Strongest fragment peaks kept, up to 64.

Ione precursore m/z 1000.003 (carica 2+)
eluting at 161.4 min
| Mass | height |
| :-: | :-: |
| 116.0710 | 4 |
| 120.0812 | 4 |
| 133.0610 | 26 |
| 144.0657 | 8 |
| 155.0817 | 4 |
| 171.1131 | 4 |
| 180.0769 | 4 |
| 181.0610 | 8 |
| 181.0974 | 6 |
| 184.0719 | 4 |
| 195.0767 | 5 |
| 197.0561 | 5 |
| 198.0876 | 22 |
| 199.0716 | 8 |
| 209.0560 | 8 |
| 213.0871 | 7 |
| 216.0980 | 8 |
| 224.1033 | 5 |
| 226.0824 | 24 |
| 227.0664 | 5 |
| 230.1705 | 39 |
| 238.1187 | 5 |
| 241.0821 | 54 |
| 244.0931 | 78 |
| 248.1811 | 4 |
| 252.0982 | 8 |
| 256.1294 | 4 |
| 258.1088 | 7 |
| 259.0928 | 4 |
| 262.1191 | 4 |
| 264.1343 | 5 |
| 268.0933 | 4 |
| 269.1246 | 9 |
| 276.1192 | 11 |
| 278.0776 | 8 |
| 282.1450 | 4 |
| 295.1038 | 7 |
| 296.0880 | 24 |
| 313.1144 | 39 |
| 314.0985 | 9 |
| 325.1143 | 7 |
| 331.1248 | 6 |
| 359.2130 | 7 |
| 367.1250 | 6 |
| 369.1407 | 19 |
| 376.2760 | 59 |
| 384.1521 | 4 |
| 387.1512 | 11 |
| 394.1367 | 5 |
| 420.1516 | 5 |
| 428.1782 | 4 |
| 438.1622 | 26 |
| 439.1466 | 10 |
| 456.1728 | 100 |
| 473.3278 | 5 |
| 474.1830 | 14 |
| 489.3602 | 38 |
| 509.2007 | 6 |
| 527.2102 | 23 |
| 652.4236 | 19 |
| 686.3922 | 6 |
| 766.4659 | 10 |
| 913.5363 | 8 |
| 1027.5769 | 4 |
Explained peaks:
376.28 y1
489.36 y2
652.42 y3
766.47 y4
913.54 y5
1027.58 y6
144.07 b1
259.09 b2
387.15 b3
474.18 b4
241.08 b2-H2O
369.14 b3-H2O
456.17 b4-H2O
527.21 b5-H2O
116.07 a1
155.08 int GP
198.09 int QS-H2O
216.10 int QS
238.12 int GPT-H2O
244.09 int DQ
256.13 int GPT
262.12 int NF
313.11 int DQS-H2O
331.12 int DQS
120.08 Imm-F
230.17 whole tag
Top candidate: [Acetyl]-TDQSAAGPTTNFNYLK[TMT6plex]
Est. probability: 99%
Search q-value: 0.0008 | Measured neutral mass: 1997.991 Da

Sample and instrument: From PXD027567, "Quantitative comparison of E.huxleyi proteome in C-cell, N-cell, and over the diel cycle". Organism: Emiliania huxleyi. The digesting enzyme was trypsin. Fragmentation by HCD; spectra measured on Q Exactive HF.